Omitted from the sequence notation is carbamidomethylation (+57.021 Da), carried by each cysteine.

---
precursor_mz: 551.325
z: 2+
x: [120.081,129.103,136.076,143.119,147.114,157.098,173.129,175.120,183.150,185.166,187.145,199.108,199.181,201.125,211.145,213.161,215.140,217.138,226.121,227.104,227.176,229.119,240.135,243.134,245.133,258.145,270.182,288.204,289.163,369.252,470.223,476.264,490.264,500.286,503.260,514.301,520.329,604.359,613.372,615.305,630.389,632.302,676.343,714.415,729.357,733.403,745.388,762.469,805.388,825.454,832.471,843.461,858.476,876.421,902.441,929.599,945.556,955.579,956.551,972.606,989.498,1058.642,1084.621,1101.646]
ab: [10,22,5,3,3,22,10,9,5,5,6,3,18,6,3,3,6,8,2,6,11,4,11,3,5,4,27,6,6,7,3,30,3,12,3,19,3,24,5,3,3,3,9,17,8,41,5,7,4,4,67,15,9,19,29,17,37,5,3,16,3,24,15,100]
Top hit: (+43.01)-IIVEKPFGR
Confidence: 0.75
Other candidates: none
Interpreted peaks:
immonium F	120.081
a1	129.103
b1	157.098
y1	175.120
b2	270.182
b3	369.252
y4	476.264
y5	604.359
y6	733.403
y7	832.471
y8	945.556
parent	1101.646

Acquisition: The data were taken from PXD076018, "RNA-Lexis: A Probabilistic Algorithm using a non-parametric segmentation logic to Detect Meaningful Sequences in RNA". This one is from Homo sapiens. Digestion: trypsin. Instrument = Orbitrap Exploris 480. The peak lists were processed by MaxQuant, which moves fragments of known charge to their 1+ m/z.